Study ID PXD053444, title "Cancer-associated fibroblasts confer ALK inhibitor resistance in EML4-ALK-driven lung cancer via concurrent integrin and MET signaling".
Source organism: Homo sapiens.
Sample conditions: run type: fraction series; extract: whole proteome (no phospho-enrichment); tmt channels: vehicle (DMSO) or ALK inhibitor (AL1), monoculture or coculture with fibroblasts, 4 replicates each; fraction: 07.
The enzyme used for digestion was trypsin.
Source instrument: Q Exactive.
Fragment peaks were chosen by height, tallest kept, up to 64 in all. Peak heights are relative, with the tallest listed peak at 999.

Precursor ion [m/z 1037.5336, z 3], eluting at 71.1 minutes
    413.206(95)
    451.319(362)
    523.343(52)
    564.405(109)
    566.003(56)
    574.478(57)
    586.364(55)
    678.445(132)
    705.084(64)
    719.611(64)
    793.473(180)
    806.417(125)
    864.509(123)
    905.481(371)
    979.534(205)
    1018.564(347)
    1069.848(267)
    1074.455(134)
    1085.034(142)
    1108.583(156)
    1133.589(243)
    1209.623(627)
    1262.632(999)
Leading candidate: (+304.21)-LNNC(+57.02)VIDEPSIDNITEDADNLK(+304.21)
Estimated confidence: 99%
Modifications: a TMTpro tag on the N-terminus, carbamidomethylation on C4 and a TMTpro tag on K22
Molecular formula: C119[13C]14H218N30[15N]4O48S
Species: Homo sapiens
Precursor neutral mass: 3109.579 Da
Identified fragments: y1 = 451.319, y2 = 564.405, y3 = 678.445, y4 = 793.473, b4 = 806.417, y5 = 864.509, b5 = 905.481, y6 = 979.534, b6 = 1018.564, y7 = 1108.583, b7 = 1133.589, y8 = 1209.623, b8 = 1262.632